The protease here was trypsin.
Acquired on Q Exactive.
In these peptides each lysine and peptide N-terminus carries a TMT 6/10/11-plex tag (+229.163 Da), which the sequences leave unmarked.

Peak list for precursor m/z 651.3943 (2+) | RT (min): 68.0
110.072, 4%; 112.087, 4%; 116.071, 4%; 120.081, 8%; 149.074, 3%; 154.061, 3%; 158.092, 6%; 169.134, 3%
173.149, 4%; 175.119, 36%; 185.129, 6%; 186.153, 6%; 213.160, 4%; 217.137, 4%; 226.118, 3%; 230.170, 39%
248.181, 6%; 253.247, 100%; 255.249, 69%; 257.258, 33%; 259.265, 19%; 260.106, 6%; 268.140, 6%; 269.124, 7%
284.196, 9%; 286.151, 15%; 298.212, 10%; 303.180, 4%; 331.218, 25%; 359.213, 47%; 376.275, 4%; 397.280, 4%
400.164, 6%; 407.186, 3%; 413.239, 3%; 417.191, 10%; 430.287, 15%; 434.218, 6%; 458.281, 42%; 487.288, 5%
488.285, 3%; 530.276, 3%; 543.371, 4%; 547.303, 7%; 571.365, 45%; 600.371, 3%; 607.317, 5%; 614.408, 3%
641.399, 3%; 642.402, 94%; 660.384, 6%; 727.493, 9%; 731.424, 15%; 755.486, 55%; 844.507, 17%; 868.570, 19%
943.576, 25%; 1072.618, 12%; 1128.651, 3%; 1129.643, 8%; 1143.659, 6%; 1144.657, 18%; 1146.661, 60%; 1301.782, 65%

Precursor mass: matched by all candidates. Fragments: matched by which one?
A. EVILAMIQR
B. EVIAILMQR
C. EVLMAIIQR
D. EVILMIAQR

EVIAILMQR, labeled B. For the b and y ions, the match counts are 10 for A, 14 for B, 9 for C and 8 for D.

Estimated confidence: confident
Annotation: immonium R-NH3 112.087; y1-NH3 158.092; y1 175.119; IA internal 185.129; VI internal 213.160; tag ion 230.170; MQ internal 260.106; VIA internal 284.196; y2-NH3 286.151; IAI internal 298.212; y2 303.180; a1 331.218; b1 359.213; VIAI internal 397.280; y3-NH3 417.191; a2 430.287; y3 434.218; b2 458.281; y4-NH3 530.276; a3 543.371; y4 547.303; b3 571.365; a4 614.408; b4 642.402; y5 660.384; a5 727.493; y6 731.424; b5 755.486; y7 844.507; b6 868.570; y8 943.576; prec 1301.782